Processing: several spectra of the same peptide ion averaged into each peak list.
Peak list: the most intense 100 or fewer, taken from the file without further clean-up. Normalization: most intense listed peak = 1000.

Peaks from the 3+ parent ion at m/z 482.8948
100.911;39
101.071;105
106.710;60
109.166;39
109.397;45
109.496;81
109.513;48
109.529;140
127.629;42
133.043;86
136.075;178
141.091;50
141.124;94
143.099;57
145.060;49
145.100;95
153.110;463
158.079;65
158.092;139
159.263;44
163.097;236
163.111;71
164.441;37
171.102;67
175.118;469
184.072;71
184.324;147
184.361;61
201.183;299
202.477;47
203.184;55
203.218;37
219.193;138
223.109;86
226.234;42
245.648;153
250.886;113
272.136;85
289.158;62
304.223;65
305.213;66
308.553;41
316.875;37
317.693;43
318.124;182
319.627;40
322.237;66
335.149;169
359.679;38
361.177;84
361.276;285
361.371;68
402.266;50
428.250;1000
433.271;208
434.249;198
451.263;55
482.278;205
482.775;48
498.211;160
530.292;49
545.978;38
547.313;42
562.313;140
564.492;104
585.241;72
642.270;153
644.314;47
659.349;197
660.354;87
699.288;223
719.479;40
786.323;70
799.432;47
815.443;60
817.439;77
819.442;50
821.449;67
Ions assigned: {"175.118": "y1 +R", "335.149": "y2 +C(+57.02)", "498.211": "y3 +Y", "585.241": "y4 +S", "642.270": "y5 +G", "699.288": "y6 +G", "786.323": "y7 +S", "433.271": "b1 +(+304.21)-Q", "547.313": "b3 +GG", "158.092": "y1-NH3", "318.124": "y2-NH3", "530.292": "b3-NH3", "101.071": "immonium Q", "133.043": "immonium C(cam)", "136.075": "immonium Y", "305.213": "tag ion"}
Peptide matches:
1. (+304.21)-QGGGGSGGSYC(+57.02)R | near certain
Monoisotopic mass: 1445.6624 Da | Matched intensity: 27% | Bond coverage: 9 of 11 | Protein: Glycine-rich protein 3 (GRP3, Q9SL15) | Protein positions: 106-117 | Taxon: Arabidopsis thaliana | Residues whose order the peaks leave open: none

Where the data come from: The sample under study is from Arabidopsis thaliana. Method used for fragmentation: HCD.